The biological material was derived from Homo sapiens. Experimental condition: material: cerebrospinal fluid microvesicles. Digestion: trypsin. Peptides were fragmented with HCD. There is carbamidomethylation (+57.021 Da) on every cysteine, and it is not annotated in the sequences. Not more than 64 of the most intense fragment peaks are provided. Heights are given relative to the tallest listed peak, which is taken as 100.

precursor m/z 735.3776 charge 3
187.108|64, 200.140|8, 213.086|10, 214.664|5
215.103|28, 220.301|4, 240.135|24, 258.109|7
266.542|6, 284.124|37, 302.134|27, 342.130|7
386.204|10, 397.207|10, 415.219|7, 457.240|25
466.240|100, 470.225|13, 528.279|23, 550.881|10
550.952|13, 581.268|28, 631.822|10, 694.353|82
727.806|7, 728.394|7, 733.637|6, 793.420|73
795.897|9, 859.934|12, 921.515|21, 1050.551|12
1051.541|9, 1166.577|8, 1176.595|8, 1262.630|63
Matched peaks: 187.108 = a2, 200.140 = internal AK, 213.086 = internal PD, 215.103 = b2, 240.135 = internal AAP, 258.109 = internal ADA, 284.124 = b3-H2O, 302.134 = b3, 342.130 = internal PDE, 386.204 = internal AKAD, 397.207 = y7^2, 415.219 = b4, 466.240 = y4, 470.225 = internal PDEK, 581.268 = y5, 631.822 = y11^2, 694.353 = y6, 793.420 = y7, 795.897 = y15^2, 859.934 = y16^2, 921.515 = y8, 1050.551 = y9, 1262.630 = y11
Match: DVSLAKADAAPDEKVLDSGFR [secure, 99%]
Mods: none
Elemental formula: C95H154N26O34
Calculated mass: 2203.1121 Da
Precursor error: -0.5 ppm
Explained intensity: 83%
Protein: Polymeric immunoglobulin receptor (PIGR, P01833)
Location: 572-592
Species: Homo sapiens
Neutral mass: 2203.111 Da
Stretches of unproven order: D1-V2, A7-A10, P11-D12, S18-R21